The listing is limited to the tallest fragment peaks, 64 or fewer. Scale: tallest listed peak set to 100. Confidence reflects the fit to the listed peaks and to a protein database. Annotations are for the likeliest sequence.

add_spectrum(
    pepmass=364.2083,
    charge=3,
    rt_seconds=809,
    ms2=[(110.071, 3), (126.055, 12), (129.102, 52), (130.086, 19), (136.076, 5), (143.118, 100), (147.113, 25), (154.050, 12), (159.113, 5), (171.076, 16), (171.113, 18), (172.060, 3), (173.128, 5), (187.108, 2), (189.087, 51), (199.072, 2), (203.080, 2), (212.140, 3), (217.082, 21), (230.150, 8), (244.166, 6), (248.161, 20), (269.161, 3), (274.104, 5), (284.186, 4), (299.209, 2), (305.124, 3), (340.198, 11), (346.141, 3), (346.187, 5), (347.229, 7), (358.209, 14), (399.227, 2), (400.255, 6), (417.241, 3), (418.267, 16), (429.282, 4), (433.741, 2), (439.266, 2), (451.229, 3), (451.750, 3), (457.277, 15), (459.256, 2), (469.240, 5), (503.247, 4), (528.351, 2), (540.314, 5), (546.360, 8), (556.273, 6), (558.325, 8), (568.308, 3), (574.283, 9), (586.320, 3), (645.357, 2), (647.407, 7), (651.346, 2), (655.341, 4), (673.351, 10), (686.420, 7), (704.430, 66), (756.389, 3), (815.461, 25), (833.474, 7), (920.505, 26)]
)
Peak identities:
m/z 147.113: y(1)
m/z 248.161: y(2)
m/z 347.229: y(3)
m/z 418.267: y(4)
m/z 546.360: y(5)
m/z 647.407: y(6)
m/z 704.430: y(7)
m/z 833.474: y(8)
m/z 417.241: y(8)(2+)
m/z 920.505: y(9)
m/z 171.113: b(2)
m/z 673.351: b(7)
m/z 129.102: y(1)-H2O
m/z 130.086: y(1)-NH3
m/z 400.255: y(4)-H2O
m/z 528.351: y(5)-H2O
m/z 686.420: y(7)-H2O
m/z 815.461: y(8)-H2O
m/z 451.750: y(9)-H2O(2+)
m/z 655.341: b(7)-H2O
m/z 143.118: a(2)
m/z 230.150: a(3)
m/z 645.357: a(7)
m/z 358.209: precursor-H2O(3+)
m/z 159.113: internal-VS-CO
m/z 187.108: internal-VS
m/z 189.087: internal-SE-CO
m/z 199.072: internal-SE-H2O
m/z 217.082: internal-SE
m/z 274.104: internal-SEG
m/z 299.209: internal-KAV
Candidates: {"AVSEGTKAVTK": 0.99}
Modified residues: none; Mass error: +0.1 ppm; Intensity explained: 76%; Neutral mass: 1089.603 Da; Residues whose order the peaks leave open: A1-V2

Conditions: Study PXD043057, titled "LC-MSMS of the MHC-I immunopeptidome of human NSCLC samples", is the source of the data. The sample was obtained from Homo sapiens. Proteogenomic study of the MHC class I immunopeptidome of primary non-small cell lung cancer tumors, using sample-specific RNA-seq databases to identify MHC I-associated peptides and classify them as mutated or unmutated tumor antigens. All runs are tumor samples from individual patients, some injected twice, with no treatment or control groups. Experimental condition: material: lung tumor tissue; clinical group: non-small cell lung carcinoma; extract: MHC class I immunoprecipitation (W6/32), eluted peptides. Sample preparation did not include digestion with a protease. What were the spectra measured on? orbitrap.